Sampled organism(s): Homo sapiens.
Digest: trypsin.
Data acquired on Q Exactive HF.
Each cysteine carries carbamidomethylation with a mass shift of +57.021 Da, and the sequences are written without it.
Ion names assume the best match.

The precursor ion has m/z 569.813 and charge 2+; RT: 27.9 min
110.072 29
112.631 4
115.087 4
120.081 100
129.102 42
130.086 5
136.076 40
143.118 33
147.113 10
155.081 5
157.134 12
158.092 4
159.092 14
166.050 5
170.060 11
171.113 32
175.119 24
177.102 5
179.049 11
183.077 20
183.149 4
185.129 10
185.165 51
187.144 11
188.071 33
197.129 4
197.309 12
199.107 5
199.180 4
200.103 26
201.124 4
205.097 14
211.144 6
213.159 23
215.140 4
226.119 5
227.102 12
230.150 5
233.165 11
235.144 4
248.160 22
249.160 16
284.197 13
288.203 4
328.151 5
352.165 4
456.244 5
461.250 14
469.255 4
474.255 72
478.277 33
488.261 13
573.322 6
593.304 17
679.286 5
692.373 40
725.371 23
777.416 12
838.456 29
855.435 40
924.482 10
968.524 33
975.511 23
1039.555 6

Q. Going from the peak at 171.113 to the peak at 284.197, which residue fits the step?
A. Between the peaks lies a gap of 113.084, matching leucine or isoleucine (L/I), for which the residue mass is 113.084.

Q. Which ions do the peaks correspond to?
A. y1 at 175.12, y2 at 288.20, y3 at 478.28, y4 at 593.30, y5 at 692.37, y6 at 855.44, y7 at 968.52, y8 at 1039.56, b2 at 171.11, b3 at 284.20, y1-NH3 at 158.09, y3-NH3 at 461.25, a2 at 143.12, Imm-Y at 136.08, Imm-W at 159.09

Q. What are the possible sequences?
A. VALYVDW(+3.99)IR (confidence 90%)

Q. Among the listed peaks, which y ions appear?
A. y1, y2, y3, y4, y5, y6, y7 and y8.

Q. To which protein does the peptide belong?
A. Myeloblastin (PRTN3, P24158), residues 236 to 244.

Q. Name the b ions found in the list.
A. b2 and b3.

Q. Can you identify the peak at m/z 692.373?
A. The peak at m/z 692.373 is y5: the last 5 residues (VDWIR), charge 1+.